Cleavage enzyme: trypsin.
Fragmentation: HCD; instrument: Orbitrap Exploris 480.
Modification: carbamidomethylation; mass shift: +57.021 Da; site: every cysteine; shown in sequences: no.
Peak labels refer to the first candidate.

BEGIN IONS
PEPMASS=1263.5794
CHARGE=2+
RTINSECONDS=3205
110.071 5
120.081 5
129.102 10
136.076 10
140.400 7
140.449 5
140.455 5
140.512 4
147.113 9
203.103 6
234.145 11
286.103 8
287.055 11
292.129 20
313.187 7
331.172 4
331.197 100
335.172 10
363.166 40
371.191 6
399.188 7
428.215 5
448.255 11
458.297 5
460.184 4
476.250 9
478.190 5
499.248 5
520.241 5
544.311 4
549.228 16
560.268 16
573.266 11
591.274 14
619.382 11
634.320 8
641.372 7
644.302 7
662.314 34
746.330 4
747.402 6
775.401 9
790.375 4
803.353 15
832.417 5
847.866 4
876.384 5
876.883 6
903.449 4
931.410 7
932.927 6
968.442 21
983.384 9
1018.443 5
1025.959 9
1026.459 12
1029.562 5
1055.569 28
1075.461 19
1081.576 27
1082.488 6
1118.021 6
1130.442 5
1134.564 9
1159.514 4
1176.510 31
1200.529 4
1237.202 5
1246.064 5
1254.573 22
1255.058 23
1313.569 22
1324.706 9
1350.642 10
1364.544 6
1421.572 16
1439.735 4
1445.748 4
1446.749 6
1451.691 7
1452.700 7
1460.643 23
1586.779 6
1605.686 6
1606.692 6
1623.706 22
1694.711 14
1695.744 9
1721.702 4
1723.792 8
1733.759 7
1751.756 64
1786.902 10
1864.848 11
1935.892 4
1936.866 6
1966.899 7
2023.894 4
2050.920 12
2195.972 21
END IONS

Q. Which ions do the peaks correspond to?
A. 110.071: H immonium; 120.081: F immonium; 129.102: y1-H2O; 136.076: Y immonium; 147.113: y1; 234.145: y2; 292.129: b3; 313.187: y3-H2O; 331.197: y3; 335.172: a4; 363.166: b4; 371.191: internal-AIDA; 428.215: y4-H2O; 448.255: a5; 476.250: b5; 560.268: y6; 573.266: b6-H2O; 591.274: b6; 634.320: a7; 644.302: b7-H2O; 662.314: b7; 746.330: y8; 747.402: a8; 775.401: b8; 803.353: y9; 832.417: b9; 847.866: y17++; 876.384: y18++; 876.883: y18++ 13C; 903.449: b10; 931.410: y10; 932.927: y19++; 968.442: y20++; 1018.443: y11; 1025.959: y21++; 1026.459: y21++ 13C; 1075.461: y12; 1082.488: y22++; 1118.021: y23++; 1176.510: y13; 1254.573: precursor-H2O++; 1255.058: precursor-NH3++; 1313.569: y14; 1350.642: b13; 1451.691: b14; 1452.700: b14 13C; 1460.643: y15; 1605.686: y16-H2O; 1606.692: y16-NH3; 1623.706: y16; 1723.792: b17; 1733.759: y18-H2O; 1751.756: y18; 1864.848: y19; 1935.892: y20; 1966.899: b20; 2023.894: b21; 2050.920: y21; 2195.972: b23

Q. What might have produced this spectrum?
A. AGYAIDAIGAYFHTGSQGGEGGDPSK
Chance of being right: 99%
Competing matches: none